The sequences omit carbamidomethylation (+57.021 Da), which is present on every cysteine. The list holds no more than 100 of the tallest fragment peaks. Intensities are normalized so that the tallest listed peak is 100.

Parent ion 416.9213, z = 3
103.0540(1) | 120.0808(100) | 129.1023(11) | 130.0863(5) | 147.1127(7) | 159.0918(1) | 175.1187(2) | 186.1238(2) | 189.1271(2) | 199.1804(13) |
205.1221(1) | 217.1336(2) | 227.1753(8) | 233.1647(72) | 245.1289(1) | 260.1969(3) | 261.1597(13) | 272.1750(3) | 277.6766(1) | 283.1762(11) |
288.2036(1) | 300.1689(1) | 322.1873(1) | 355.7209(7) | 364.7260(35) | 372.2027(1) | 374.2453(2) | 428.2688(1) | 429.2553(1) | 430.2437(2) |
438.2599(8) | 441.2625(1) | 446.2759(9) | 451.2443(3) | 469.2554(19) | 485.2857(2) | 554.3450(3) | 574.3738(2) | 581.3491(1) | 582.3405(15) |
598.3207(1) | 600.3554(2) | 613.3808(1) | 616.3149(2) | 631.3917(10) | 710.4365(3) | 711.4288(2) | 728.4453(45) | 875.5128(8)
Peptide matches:
- FIIFPGKWIK	very high, 99%
Modifications: none; Theoretical neutral mass: 1247.7431 Da; Precursor error: -0.8 ppm; Precursor neutral mass: 1247.742 Da
Identified fragments:
147.11  y1
260.20  y2
446.28  y3
574.37  y4
631.39  y5
728.45  y6
364.73  y6(2+)
875.51  y7
438.26  y7(2+)
261.16  b2
374.25  b3
129.10  y1-H2O
130.09  y1-NH3
428.27  y3-H2O
600.36  b5-H2O
233.16  a2
186.12  int(GK)
199.18  int(II-CO)
217.13  int(FP-CO)
227.18  int(II)
245.13  int(FP)
272.18  int(WI-CO)
283.18  int(PGK)
300.17  int(WI)
372.20  int(GKW)
430.24  int(FPGK)
469.26  int(PGKW)
485.29  int(GKWI)
582.34  int(PGKWI)
120.08  immonium F
159.09  immonium W

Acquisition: The sample: run type: standard. Peptides were fragmented with HCD. These are synthetic peptides, not a digest.